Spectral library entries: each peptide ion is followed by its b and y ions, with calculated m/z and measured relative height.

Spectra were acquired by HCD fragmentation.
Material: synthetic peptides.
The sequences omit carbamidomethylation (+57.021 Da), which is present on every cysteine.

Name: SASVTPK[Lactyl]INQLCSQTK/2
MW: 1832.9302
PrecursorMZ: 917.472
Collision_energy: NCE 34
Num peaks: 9
147.113 19 y1
159.076 62 b2
246.108 100 b3
248.160 29 y2
345.177 25 b4
376.219 7 y3
446.225 37 b5
463.251 49 y4
743.393 7 b7

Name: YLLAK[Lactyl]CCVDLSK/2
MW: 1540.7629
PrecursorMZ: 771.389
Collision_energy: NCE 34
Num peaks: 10
147.113 39 y1
234.145 20 y2
277.155 100 b2
347.229 13 y3
390.239 18 b3
461.276 6 b4
462.256 21 y4
561.324 10 y5
633.315 6 y10++
1195.549 35 b9

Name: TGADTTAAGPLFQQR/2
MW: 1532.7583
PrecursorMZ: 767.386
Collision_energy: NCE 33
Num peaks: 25
159.076 19 b2
175.119 13 y1
230.114 12 b3
303.178 6 y2
345.140 20 b4
423.235 1 y7++
431.236 10 y3
446.188 5 b5
547.236 2 b6
578.305 11 y4
618.273 4 b7
689.310 1 b8
691.389 2 y5
746.332 1 b9
788.441 41 y6
843.384 1 b10
845.463 100 y7
916.500 90 y8
956.468 1 b11
987.537 66 y9
1088.585 42 y10
1189.632 18 y11
1304.659 10 y12
1375.696 1 y13
1432.718 1 y14

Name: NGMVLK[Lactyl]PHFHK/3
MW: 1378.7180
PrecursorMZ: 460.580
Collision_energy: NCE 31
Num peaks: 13
147.113 5 y1
172.072 100 b2
284.172 1 y2
303.112 6 b3
402.181 1 b4
431.240 4 y3
433.238 12 y6++
489.780 13 y7++
539.314 10 y8++
568.299 5 y4
665.352 27 y5
865.468 4 y6
978.552 3 y7

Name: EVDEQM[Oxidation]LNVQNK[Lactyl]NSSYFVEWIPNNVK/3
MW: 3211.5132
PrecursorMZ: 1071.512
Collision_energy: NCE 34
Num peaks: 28
147.113 4 y1
229.118 4 b2
246.181 2 y2
344.145 2 b3
360.224 6 y3
473.188 1 b4
474.267 3 y4
571.320 100 y5
601.246 3 b5
684.404 15 y6
748.282 5 b6
758.851 1 b12++
859.388 1 b14++
861.366 5 b7
870.483 11 y7
975.409 3 b8
999.526 13 y8
1074.477 6 b9
1098.594 8 y9
1107.505 1 b18++
1202.536 2 b10
1245.663 6 y10
1316.579 2 b11
1408.726 3 y11
1495.758 2 y12
1516.695 1 b12
1582.790 1 y13
1696.833 1 y14

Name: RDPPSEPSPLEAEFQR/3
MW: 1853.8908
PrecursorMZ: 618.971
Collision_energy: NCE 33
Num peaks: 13
175.119 20 y1
233.624 1 b4++
272.135 28 b2
369.188 8 b3
433.704 2 b8++
482.230 4 b9++
495.256 2 y8++
553.273 13 b5
682.315 100 b6
779.368 4 y6
866.400 37 b8
989.505 2 y8
1076.537 3 y9

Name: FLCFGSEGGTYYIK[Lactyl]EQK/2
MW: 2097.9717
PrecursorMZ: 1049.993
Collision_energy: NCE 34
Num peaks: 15
147.113 29 y1
261.160 36 b2
275.171 17 y2
404.214 17 y3
604.330 100 y4
717.414 34 y5
880.477 28 y6
1043.541 16 y7
1144.589 9 y8
1201.610 16 y9
1258.631 33 y10
1387.674 11 y11
1474.706 14 y12
1531.728 19 y13
1678.796 9 y14

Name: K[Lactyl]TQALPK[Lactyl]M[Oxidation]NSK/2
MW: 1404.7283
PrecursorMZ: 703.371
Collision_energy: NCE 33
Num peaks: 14
147.113 19 y1
234.145 5 y2
302.171 21 b2
348.188 4 y3
396.700 5 y6++
430.230 19 b3
495.223 8 y4
501.267 23 b4
695.339 7 y5
792.392 100 y6
905.476 21 y7
976.513 19 y8
1104.572 7 y9
1205.620 11 y10

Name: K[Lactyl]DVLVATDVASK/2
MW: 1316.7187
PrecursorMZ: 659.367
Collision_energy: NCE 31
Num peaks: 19
147.113 20 y1
234.145 17 y2
305.182 18 y3
316.150 79 b2
404.250 12 y4
415.219 100 b3
519.277 8 y5
528.303 15 b4
620.325 19 y6
627.371 9 b5
691.362 61 y7
698.408 4 b6
790.430 59 y8
903.515 48 y9
914.483 2 b8
1002.583 29 y10
1013.551 1 b9
1084.589 1 b10
1117.610 15 y11

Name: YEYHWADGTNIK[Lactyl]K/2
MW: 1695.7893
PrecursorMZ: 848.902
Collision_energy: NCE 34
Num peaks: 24
147.113 26 y1
293.113 34 b2
347.229 100 y2
456.177 3 b3
460.313 12 y3
574.356 8 y4
593.235 40 b4
621.317 21 y10++
675.404 2 y5
702.849 7 y11++
732.425 30 y6
779.315 25 b5
847.452 23 y7
850.352 19 b6
918.489 52 y8
965.379 21 b7
1022.400 5 b8
1104.568 71 y9
1123.448 7 b9
1237.491 35 b10
1241.627 14 y10
1350.575 20 b11
1404.691 4 y11
1550.691 6 b12

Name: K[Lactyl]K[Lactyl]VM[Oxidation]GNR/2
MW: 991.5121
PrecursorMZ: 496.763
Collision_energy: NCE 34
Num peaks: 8
175.119 35 y1
289.162 21 y2
346.183 23 y3
401.239 58 b2
493.219 50 y4
500.308 33 b3
592.287 100 y5
792.403 35 y6

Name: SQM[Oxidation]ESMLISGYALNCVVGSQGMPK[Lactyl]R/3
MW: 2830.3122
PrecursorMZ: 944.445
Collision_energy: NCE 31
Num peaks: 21
175.119 58 y1
216.098 10 b2
236.648 13 y3++
363.133 7 b3
375.235 6 y2
472.288 100 y3
516.269 17 y9++
565.803 10 y10++
579.208 3 b5
603.328 5 y4
660.350 38 y5
788.408 23 y6
823.332 7 b7
875.440 11 y7
876.432 3 y15++
932.462 94 y8
936.417 50 b8
1023.449 3 b9
1031.530 57 y9
1080.470 14 b10
1130.599 4 y10

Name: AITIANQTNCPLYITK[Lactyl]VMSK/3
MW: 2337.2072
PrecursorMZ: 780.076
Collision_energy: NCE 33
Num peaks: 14
147.113 100 y1
185.128 69 b2
234.145 50 y2
286.176 54 b3
365.185 30 y3
464.254 37 y4
626.354 21 y10++
664.370 23 y5
765.417 58 y6
878.502 65 y7
927.489 28 b9
937.988 95 b16++
1041.565 31 y8
1251.702 34 y10

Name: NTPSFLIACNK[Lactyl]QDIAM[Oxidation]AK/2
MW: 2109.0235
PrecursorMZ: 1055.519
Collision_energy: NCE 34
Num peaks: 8
147.113 100 y1
216.098 58 b2
218.150 27 y2
365.185 49 y3
436.222 85 y4
549.307 57 y5
664.333 33 y6
992.508 44 y8